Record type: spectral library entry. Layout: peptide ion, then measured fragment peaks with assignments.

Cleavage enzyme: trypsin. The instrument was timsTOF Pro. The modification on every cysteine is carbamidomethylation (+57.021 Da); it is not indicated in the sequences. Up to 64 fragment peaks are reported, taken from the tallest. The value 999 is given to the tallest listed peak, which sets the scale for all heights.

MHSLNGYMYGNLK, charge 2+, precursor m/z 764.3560
moz=252.077 | h=36
moz=269.103 | h=59 | label=b2
moz=309.135 | h=21
moz=394.159 | h=22
moz=404.202 | h=17
moz=414.736 | h=17
moz=431.160 | h=22
moz=431.262 | h=27 | label=y4
moz=451.214 | h=22 | label=b4-H2O
moz=469.230 | h=15 | label=b4
moz=471.715 | h=15
moz=543.797 | h=15
moz=556.275 | h=24
moz=565.255 | h=28 | label=b5-H2O
moz=566.240 | h=16 | label=b5-NH3
moz=568.210 | h=15
moz=568.284 | h=16
moz=587.209 | h=32
moz=587.223 | h=16
moz=594.322 | h=33 | label=y5
moz=618.289 | h=14
moz=621.758 | h=16
moz=630.286 | h=25
moz=640.285 | h=25 | label=b6
moz=643.800 | h=40
moz=689.827 | h=43 | label=y12-H2O++
moz=690.331 | h=66 | label=y12-NH3++
moz=700.289 | h=25
moz=700.833 | h=19
moz=703.822 | h=15
moz=709.326 | h=18
moz=711.814 | h=16
moz=724.304 | h=19
moz=725.361 | h=36 | label=y6
moz=726.364 | h=38
moz=732.331 | h=19
moz=739.825 | h=15
moz=741.840 | h=18
moz=743.327 | h=18
moz=746.839 | h=39
moz=747.329 | h=55
moz=747.837 | h=57
moz=786.319 | h=21 | label=b7-NH3
moz=803.343 | h=29 | label=b7
moz=829.347 | h=67
moz=888.419 | h=30 | label=y7
moz=934.389 | h=75 | label=b8
moz=945.446 | h=65 | label=y8
moz=1000.412 | h=34
moz=1056.776 | h=16
moz=1059.497 | h=46 | label=y9
moz=1136.518 | h=20
moz=1172.580 | h=22 | label=y10
moz=1259.609 | h=40 | label=y11
moz=1260.612 | h=46 | label=y11 13C
moz=1267.526 | h=27
moz=1396.661 | h=229 | label=y12
moz=1489.638 | h=25
moz=1498.637 | h=53
moz=1509.692 | h=327
moz=1513.681 | h=82
moz=1525.795 | h=33
moz=1527.703 | h=999 | label=parent
moz=1529.643 | h=190
Estimated confidence: 0.99